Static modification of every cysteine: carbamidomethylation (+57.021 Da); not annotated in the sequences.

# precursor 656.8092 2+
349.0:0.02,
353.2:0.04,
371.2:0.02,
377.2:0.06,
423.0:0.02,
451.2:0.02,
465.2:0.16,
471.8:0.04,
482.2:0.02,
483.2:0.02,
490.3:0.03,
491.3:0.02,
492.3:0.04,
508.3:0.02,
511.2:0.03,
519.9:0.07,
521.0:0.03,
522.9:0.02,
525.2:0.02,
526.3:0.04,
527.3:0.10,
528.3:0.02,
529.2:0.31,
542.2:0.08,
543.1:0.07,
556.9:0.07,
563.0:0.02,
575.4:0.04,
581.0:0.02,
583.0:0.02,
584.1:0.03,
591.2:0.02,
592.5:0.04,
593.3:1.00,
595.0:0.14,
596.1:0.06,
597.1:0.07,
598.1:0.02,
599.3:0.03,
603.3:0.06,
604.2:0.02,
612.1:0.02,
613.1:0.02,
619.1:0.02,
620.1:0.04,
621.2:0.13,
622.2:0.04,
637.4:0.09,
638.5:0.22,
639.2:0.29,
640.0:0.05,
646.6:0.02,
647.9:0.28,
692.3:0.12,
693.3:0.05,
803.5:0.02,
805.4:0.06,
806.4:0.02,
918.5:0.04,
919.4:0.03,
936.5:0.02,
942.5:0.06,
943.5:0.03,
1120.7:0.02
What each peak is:
| m/z | ion |
|---|---|
| 353.2 | b3-18 |
| 371.2 | b3 |
| 377.2 | y3 |
| 471.8 | y8(2+) |
| 490.3 | b4-18 |
| 492.3 | y4 |
| 508.3 | b4 |
| 556.9 | y9(2+) |
| 593.3 | a5 |
| 621.2 | y5 |
| 622.2 | y5 isotope |
| 647.9 | parent-18(2+) |
| 692.3 | y6 |
| 693.3 | y6 isotope |
| 803.5 | b7-18 |
| 805.4 | y7 |
| 806.4 | y7 isotope |
| 918.5 | b8-18 |
| 936.5 | b8 |
| 942.5 | y8 |
| 943.5 | y8 isotope |
Candidate sequences:
- EAK[Acetyl]HIAEDSDR, probability 0.90
Modified residues: acetylation on K3
Calculated monoisotopic mass: 1311.6055 Da
Protein match: Tropomyosin beta chain (TPM2, P07951)
Protein positions: 150-160
Taxon: Homo sapiens
Measured neutral mass: 1311.604 Da
Residues the ladder does not order: E1-A2, S9-R11

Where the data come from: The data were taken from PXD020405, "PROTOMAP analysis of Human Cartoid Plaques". Species of origin: Homo sapiens. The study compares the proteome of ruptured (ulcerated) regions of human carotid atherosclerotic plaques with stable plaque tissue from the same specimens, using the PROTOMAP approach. Sample details: material: carotid atherosclerotic plaque tissue; clinical group: carotid atherosclerosis; method: SDS-PAGE in-gel tryptic digest, label-free LC-MS/MS; fraction: gel band 14. For digestion, trypsin was used. Fragmentation technique: CID. Fragments were measured at unit resolution, so match them within 0.5 m/z.